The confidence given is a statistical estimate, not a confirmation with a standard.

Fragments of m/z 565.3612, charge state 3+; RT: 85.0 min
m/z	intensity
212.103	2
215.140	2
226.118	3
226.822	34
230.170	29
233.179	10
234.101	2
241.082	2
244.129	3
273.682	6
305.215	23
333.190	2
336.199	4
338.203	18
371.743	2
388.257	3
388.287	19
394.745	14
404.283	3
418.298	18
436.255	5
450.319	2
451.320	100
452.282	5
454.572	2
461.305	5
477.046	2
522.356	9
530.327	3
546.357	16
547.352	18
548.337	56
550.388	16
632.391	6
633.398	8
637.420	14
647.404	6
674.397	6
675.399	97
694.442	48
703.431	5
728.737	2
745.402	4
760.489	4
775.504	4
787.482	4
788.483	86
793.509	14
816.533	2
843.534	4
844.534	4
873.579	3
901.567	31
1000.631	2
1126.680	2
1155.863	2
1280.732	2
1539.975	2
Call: (tmtpro)-LQELLVGSVK(tmtpro) (near certain, 99%)
Modified residues: a TMTpro tag on the N-terminus and a TMTpro tag on K10
Chemical formula: C65[13C]14H138N14[15N]4O21
Bond coverage: 9 of 9
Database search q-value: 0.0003
Observed mass: 1693.062 Da
Peak labels: 451.320 is y1 | 550.388 is y2 | 637.420 is y3 | 694.442 is y4 | 793.509 is y5 | 418.298 is b1 | 546.357 is b2 | 675.399 is b3 | 788.483 is b4 | 901.567 is b5 | 1000.631 is b6 | 775.504 is y5-H2O | 388.257 is y5-H2O^2 | 1126.680 is b8-H2O | 647.404 is a3 | 760.489 is a4 | 226.118 is internal VGS-H2O | 244.129 is internal VGS | 305.215 is whole tag

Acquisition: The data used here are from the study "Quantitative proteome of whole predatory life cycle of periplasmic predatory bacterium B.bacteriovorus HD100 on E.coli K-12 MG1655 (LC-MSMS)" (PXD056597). Species of origin: Bdellovibrio bacteriovorus HD100. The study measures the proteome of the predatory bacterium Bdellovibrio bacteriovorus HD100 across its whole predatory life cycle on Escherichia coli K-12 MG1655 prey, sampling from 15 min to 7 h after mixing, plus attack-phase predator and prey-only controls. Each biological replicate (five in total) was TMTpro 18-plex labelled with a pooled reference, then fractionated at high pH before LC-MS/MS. The sample: strain: HD100 and K-12 MG1655; material: cell pellet; genotype: wild type; medium: Ca/HEPES buffer. The sample was digested using trypsin. Source instrument: Orbitrap Fusion Lumos.